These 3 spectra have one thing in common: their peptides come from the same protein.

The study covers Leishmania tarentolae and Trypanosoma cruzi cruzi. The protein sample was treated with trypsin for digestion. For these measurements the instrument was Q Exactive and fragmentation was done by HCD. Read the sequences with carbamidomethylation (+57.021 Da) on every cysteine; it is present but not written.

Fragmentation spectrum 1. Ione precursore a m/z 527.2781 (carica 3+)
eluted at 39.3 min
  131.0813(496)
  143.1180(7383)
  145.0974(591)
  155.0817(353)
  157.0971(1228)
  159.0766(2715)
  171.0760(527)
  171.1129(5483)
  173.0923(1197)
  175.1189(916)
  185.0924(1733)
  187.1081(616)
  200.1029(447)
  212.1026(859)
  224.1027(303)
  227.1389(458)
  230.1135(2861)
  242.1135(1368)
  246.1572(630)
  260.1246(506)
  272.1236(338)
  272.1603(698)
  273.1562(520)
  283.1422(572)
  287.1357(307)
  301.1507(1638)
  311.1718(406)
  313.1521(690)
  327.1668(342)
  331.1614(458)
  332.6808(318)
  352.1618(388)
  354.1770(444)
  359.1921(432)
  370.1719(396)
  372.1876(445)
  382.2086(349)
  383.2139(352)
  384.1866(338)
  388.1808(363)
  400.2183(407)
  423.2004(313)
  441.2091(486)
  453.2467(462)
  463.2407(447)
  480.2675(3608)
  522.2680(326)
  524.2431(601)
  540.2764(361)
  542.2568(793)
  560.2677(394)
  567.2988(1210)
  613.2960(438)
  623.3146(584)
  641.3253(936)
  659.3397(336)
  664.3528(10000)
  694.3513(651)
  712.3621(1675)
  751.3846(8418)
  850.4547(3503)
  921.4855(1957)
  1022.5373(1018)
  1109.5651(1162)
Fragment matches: 175.1189 -> y1 +R | 246.1572 -> y2 +A | 383.2139 -> y3 +H | 480.2675 -> y4 +P | 567.2988 -> y5 +S | 664.3528 -> y6 +P | 332.6808 -> y6²⁺ | 751.3846 -> y7 +S | 850.4547 -> y8 +V | 921.4855 -> y9 +A | 1022.5373 -> y10 +T | 1109.5651 -> y11 +S | 171.1129 -> b2 +VA | 272.1603 -> b3 +T | 400.2183 -> b5 +GA | 659.3397 -> b8 +AST | 463.2407 -> y4-NH3 | 311.1718 -> b4-H2O | 382.2086 -> b5-H2O | 453.2467 -> b6-H2O | 540.2764 -> b7-H2O | 641.3253 -> b8-H2O | 712.3621 -> b9-H2O | 694.3513 -> b16-H2O²⁺ | 143.1180 -> a2 | 131.0813 -> int(TG-CO) | 145.0974 -> int(AT-CO) | 155.0817 -> int(AT-H2O) | 157.0971 -> int(SP-CO) | 159.0766 -> int(TG) | 173.0923 -> int(AT) | 185.0924 -> int(SP) | 187.1081 -> int(VS) | 200.1029 -> int(GAA) | 212.1026 -> int(ATG-H2O) | 230.1135 -> int(ATG) | 242.1135 -> int(AST-H2O) | 260.1246 -> int(AST) | 272.1236 -> int(SPS) | 287.1357 -> int(GAAS) | 301.1507 -> int(ATGA) | 331.1614 -> int(AAST) | 359.1921 -> int(STAV)
Top hit: VATGAASTAVSPSPHAR - confident

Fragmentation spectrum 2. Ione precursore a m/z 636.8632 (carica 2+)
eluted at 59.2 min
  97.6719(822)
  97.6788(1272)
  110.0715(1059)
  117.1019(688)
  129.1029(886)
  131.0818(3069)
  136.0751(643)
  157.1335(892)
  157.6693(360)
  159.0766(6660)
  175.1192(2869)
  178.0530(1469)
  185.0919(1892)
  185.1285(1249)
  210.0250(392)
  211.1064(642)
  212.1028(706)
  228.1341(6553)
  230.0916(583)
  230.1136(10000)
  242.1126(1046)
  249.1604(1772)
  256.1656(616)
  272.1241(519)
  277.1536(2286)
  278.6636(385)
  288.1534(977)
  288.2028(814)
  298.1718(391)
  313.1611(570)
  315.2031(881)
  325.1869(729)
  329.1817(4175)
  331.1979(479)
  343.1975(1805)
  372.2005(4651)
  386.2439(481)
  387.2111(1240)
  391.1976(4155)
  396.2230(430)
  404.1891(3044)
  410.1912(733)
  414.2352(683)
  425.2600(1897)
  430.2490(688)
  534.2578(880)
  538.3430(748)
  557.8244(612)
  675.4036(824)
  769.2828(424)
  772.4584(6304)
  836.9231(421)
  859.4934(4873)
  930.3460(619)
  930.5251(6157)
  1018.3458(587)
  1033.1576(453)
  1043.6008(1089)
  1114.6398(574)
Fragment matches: 175.1192 -> y1 +R | 288.2028 -> y2 +L | 425.2600 -> y3 +H | 538.3430 -> y4 +L | 675.4036 -> y5 +H | 772.4584 -> y6 +P | 859.4934 -> y7 +S | 430.2490 -> y7²⁺ | 930.5251 -> y8 +A | 1043.6008 -> y9 +L | 1114.6398 -> y10 +A | 557.8244 -> y10²⁺ | 159.0766 -> b2 +SA | 230.1136 -> b3 +A | 343.1975 -> b4 +L | 414.2352 -> b5 +A | 212.1028 -> b3-H2O | 325.1869 -> b4-H2O | 396.2230 -> b5-H2O | 131.0818 -> a2 | 315.2031 -> a4 | 157.1335 -> int(AL-CO) | 185.0919 -> int(SP) | 185.1285 -> int(AL) | 256.1656 -> int(AAL) | 110.0715 -> immonium H
Top hit: SAALASPHLHLR - confident

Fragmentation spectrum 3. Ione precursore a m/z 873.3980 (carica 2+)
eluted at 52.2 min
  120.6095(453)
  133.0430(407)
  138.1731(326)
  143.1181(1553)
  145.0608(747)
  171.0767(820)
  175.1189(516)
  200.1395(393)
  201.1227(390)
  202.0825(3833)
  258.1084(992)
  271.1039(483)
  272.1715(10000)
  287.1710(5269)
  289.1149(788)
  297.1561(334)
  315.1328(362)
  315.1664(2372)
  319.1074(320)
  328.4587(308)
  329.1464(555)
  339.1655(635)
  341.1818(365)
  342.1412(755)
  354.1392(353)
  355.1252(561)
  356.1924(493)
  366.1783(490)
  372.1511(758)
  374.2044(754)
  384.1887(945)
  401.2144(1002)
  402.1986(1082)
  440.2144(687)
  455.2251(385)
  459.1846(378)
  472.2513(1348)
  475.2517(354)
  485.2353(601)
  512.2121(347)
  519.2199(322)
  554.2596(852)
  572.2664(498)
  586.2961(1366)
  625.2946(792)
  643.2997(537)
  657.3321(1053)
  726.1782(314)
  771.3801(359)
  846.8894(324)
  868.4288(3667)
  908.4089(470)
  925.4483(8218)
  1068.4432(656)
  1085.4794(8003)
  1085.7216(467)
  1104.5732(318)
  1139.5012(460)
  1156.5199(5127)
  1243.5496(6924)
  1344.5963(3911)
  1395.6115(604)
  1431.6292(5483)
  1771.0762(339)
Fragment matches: 175.1189 -> y1 +R | 272.1715 -> y2 +P | 401.2144 -> y3 +E | 472.2513 -> y4 +A | 586.2961 -> y5 +N | 657.3321 -> y6 +A | 771.3801 -> y7 +N | 868.4288 -> y8 +P | 925.4483 -> y9 +G | 1085.4794 -> y10 +C | 1156.5199 -> y11 +A | 1243.5496 -> y12 +S | 1344.5963 -> y13 +T | 1431.6292 -> y14 +S | 145.0608 -> b2 +SG | 202.0825 -> b3 +G | 315.1664 -> b4 +I | 402.1986 -> b5 +S | 455.2251 -> y4-NH3 | 297.1561 -> b4-H2O | 384.1887 -> b5-H2O | 485.2353 -> b6-H2O | 572.2664 -> b7-H2O | 643.2997 -> b8-H2O | 287.1710 -> a4 | 374.2044 -> a5 | 201.1227 -> int(IS) | 315.1328 -> int(NAE) | 319.1074 -> int(SAC) | 133.0430 -> immonium C(cam)
Top hit: SGGISTSACGPNANAEPR - confident

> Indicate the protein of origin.
Uncharacterized protein (LtaPh_0202800, A0A640K837, Leishmania tarentolae).

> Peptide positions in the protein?
VATGAASTAVSPSPHAR (85-101), SAALASPHLHLR (536-547), SGGISTSACGPNANAEPR (902-919).

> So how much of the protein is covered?
The protein has 1077 residues and they cover 47 of them (4%).